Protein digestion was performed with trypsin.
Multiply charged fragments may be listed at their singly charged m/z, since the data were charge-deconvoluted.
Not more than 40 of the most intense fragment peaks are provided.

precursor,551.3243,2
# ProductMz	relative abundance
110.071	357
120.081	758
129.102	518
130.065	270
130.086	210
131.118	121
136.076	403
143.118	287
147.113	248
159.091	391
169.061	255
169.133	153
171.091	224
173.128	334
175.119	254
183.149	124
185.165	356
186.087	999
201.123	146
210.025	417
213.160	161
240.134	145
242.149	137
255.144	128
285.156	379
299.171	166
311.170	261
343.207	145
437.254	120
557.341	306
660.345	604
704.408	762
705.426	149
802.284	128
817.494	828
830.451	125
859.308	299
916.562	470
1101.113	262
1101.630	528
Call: GQVIFTLAPR, near certain
Molecular formula: C51H84N14O13; Calculated monoisotopic mass: 1100.6342 Da; Precursor error: -0.2 ppm; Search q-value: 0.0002; Precursor neutral mass: 1100.634 Da; Order taken from the database: G1-Q2, T6-L7, A8-P9
Fragment matches: 186.087 b2, 817.494 y7, 704.408 y6, 120.081 F immonium, 916.562 y8, 285.156 b3, 185.165 VI-CO internal, 557.341 y5, 169.061 b2-NH3, 175.119 y1, 213.160 VI internal, 343.207 y3, 255.144 y2-NH3